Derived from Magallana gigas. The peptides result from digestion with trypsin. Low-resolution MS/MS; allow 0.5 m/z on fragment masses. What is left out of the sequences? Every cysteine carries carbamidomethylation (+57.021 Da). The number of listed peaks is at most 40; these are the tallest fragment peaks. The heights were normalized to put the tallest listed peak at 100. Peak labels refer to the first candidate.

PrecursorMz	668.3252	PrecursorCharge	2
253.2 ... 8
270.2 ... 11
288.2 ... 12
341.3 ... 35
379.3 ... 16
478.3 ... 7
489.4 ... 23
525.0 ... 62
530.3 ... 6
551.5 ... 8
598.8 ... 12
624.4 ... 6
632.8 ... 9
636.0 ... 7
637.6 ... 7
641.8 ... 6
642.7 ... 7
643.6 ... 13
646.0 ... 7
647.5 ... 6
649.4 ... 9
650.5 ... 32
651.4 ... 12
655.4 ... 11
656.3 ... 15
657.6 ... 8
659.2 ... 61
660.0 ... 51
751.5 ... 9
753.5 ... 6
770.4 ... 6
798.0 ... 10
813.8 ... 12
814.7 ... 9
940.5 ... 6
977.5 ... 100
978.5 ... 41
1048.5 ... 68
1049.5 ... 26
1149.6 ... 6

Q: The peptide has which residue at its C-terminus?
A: Lysine, written K.

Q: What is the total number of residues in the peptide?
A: Number of residues: 11.

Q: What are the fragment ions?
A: b_2-H2O at 270.2, b_2 at 288.2, b_3-H2O at 341.3, y_3 at 379.3, y_4 at 478.3, y_8²⁺ at 489.4, y_9²⁺ at 525.0, parent-H2O²⁺ at 659.2, y_6 at 751.5, b_8-NH3 at 940.5, y_8 at 977.5, y_8+i at 978.5, y_9 at 1048.5, y_9+i at 1049.5, y_10 at 1149.6

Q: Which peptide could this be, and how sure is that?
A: WTAPECLVTMK, 99%

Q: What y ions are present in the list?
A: y3, y4, y6, y8, y9 and y10.

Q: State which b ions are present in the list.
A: b2.

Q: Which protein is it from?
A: Receptor protein-tyrosine kinase (A0A8W8I5B9), residues 1087 to 1097 (not unique: other genes encoding it, 4).